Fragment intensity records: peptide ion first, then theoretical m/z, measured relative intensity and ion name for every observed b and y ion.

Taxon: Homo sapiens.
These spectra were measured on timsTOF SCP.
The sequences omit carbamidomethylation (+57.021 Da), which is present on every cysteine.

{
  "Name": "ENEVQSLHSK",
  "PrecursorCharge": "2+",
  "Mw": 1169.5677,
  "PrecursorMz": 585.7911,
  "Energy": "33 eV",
  "moz": [234.14, 371.20, 373.14, 472.20, 484.29, 571.32, 600.26, 699.38, 798.45, 927.49, 1041.53],
  "I": [36, 26, 78, 57, 27, 100, 40, 46, 9, 25, 26],
  "ann": ["y2", "y3", "b3", "b4", "y4", "y5", "b5", "y6", "y7", "y8", "y9"]
}

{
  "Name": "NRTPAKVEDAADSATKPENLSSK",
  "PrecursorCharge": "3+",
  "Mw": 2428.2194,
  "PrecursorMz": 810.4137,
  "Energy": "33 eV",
  "moz": [271.15, 384.23, 434.26, 506.26, 581.31, 634.82, 668.38, 677.35, 709.86, 764.37, 774.40, 828.42, 876.95, 881.43, 1011.52],
  "I": [59, 99, 73, 91, 83, 74, 64, 59, 100, 89, 32, 36, 7, 55, 77],
  "ann": ["b2", "b7++", "y4", "b9++", "y11++", "b12++", "b6", "y6", "y14++", "b15++", "y7", "b16++", "b17++", "y17++", "b9"]
}

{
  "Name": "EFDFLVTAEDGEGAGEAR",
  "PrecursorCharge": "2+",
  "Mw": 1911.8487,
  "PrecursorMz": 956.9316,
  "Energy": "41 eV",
  "moz": [277.12, 375.20, 392.15, 432.22, 503.26, 539.21, 560.28, 652.30, 746.34, 751.37, 852.41, 861.37, 923.45, 990.41, 1052.49, 1061.45, 1162.50, 1261.57, 1353.58, 1374.65],
  "I": [31, 34, 47, 50, 28, 32, 39, 100, 46, 85, 32, 37, 11, 49, 30, 19, 13, 22, 15, 20],
  "ann": ["b2", "y3", "b3", "y4", "y5", "b4", "y6", "b5", "y8", "b6", "b7", "y9", "b8", "y10", "b9", "y11", "y12", "y13", "b12", "y14"]
}

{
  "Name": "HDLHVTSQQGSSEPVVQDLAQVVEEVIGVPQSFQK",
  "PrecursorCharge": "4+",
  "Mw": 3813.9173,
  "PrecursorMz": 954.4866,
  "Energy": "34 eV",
  "moz": [275.17, 367.70, 509.27, 734.38, 801.88, 833.45, 890.47, 1003.56, 1102.63, 1406.69, 1491.74],
  "I": [77, 16, 40, 87, 74, 43, 64, 94, 14, 100, 47],
  "ann": ["y2", "y6++", "y4", "y6", "b15++", "y7", "y8", "y9", "y10", "b26++", "b28++"]
}

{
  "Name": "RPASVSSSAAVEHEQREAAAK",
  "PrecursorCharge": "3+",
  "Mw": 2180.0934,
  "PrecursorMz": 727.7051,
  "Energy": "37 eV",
  "moz": [360.22, 457.74, 511.30, 520.27, 669.84, 685.36, 705.36, 843.43, 902.47, 914.47, 946.96, 1039.53],
  "I": [100, 44, 55, 48, 64, 51, 73, 40, 37, 40, 74, 32],
  "ann": ["y4", "b10++", "b5", "y9++", "y12++", "b7", "y13++", "b9", "y8", "b10", "b18++", "y9"]
}

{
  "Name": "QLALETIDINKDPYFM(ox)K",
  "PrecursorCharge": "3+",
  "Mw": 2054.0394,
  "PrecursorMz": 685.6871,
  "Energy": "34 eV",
  "moz": [294.15, 426.27, 441.22, 529.75, 643.81, 700.35, 701.33, 726.39, 750.87, 815.40, 907.46, 1171.58],
  "I": [19, 46, 51, 12, 76, 44, 61, 14, 100, 62, 54, 28],
  "ann": ["y2", "b4", "y3", "y8++", "y10++", "y11++", "y5", "b13++", "y12++", "y13++", "y15++", "y9"]
}